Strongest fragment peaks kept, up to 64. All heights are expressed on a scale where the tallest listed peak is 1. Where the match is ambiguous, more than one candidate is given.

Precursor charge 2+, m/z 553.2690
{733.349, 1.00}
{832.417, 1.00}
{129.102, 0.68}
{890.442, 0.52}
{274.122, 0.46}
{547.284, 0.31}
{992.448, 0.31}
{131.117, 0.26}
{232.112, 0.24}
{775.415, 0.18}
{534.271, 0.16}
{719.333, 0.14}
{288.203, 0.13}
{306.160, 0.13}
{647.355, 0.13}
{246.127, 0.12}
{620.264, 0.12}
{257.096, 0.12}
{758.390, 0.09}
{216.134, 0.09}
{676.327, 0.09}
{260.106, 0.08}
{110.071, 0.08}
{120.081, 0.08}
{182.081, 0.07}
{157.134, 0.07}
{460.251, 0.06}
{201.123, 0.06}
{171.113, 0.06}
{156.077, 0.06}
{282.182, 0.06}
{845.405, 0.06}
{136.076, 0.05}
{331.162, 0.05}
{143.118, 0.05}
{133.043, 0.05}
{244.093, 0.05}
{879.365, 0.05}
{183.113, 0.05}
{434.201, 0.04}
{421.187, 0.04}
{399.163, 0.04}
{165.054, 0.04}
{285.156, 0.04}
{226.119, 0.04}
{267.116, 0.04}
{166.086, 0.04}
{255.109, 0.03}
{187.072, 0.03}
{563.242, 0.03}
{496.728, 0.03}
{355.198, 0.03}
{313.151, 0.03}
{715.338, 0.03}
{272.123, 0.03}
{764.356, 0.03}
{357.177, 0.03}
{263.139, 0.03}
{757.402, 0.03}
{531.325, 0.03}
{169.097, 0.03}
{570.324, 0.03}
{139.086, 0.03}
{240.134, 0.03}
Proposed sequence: IC[Carbamidomethyl]VGESGDRL
Assignment confidence: very strong
Modified residues: carbamidomethylation on C2 | Error: +0.1 ppm | Cleavages seen: 7 of 9 | Observed mass: 1104.523 Da | Specificity: one end was not made by the enzyme | Residues the ladder does not order: G7-D8, R9-L10
Peak annotations:
133.043 imm. C(cam)
187.072 int. GE
232.112 int. C[Carbamidomethyl]V-CO
246.127 a2
260.106 int. C[Carbamidomethyl]V
274.122 b2
288.203 y2
460.251 y4
496.728 y9 2+
547.284 y5
676.327 y6
715.338 y7-H2O
733.349 y7
832.417 y8
992.448 y9

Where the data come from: The sample was taken from Caenorhabditis elegans. Recorded for this sample: strain: syp-4::ha(ie29); gfp::cosa-1(meIs8); genotype: HA-tagged SYP-4, GFP-tagged COSA-1; material: meiotic nuclei from germline; time: young adult (48 hours after L1); medium: peptone-enriched nematode growth medium with E. coli OP50; treatment: bait: anti-HA antibody (SYP-4::HA); extract: anti-HA immunoprecipitation, in-gel digestion. Proteins were digested with chymotrypsin.